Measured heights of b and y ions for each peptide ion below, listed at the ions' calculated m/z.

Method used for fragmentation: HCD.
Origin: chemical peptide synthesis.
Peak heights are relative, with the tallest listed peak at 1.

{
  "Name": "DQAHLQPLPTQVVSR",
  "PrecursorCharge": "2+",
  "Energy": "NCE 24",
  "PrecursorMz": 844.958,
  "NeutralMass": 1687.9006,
  "mz": [175.119, 244.093, 262.151, 315.130, 361.219, 452.189, 460.288, 565.273, 687.896, 693.331, 723.415, 786.447, 787.444, 790.384, 899.531, 903.468, 996.584, 1124.642, 1237.726, 1374.785],
  "relInt": [0.04, 0.03, 0.03, 0.03, 0.03, 0.35, 0.02, 0.45, 0.24, 0.72, 0.09, 0.22, 0.24, 0.03, 0.03, 0.12, 1.00, 0.41, 0.20, 0.02],
  "annotation": ["y1", "b2", "y2", "b3", "y3", "b4", "y4", "b5", "y12++", "b6", "y13++", "y7", "y14++", "b7", "y8", "b8", "y9", "y10", "y11", "y12"]
}

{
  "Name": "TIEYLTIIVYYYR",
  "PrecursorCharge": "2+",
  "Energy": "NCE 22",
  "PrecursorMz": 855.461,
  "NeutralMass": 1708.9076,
  "mz": [175.119, 215.139, 338.182, 344.182, 501.246, 507.245, 620.329, 664.309, 721.377, 748.395, 763.377, 834.461, 876.461, 947.545, 989.545, 1046.613, 1090.593, 1203.677, 1209.677, 1366.741, 1495.783],
  "relInt": [0.02, 0.26, 0.13, 0.32, 0.25, 0.25, 0.19, 0.44, 0.12, 0.09, 0.47, 0.11, 1.00, 0.09, 0.43, 0.10, 0.79, 0.31, 0.02, 0.26, 0.34],
  "annotation": ["y1", "b2", "y2", "b3", "y3", "b4", "b5", "y4", "b6", "y11++", "y5", "b7", "y6", "b8", "y7", "b9", "y8", "y9", "b10", "y10", "y11"]
}

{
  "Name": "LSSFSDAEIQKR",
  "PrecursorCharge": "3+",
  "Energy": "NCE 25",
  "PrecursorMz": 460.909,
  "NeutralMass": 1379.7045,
  "mz": [175.119, 201.123, 303.214, 372.722, 430.235, 431.272, 473.751, 544.357, 547.285, 590.801, 634.318, 673.399, 744.436, 859.463, 946.495],
  "relInt": [0.02, 0.16, 0.01, 0.04, 0.03, 0.04, 0.20, 0.04, 0.21, 1.00, 0.98, 0.04, 0.05, 0.04, 0.09],
  "annotation": ["y1", "b2", "y2", "y6++", "y7++", "y3", "y8++", "y4", "y9++", "y10++", "y11++", "y5", "y6", "y7", "y8"]
}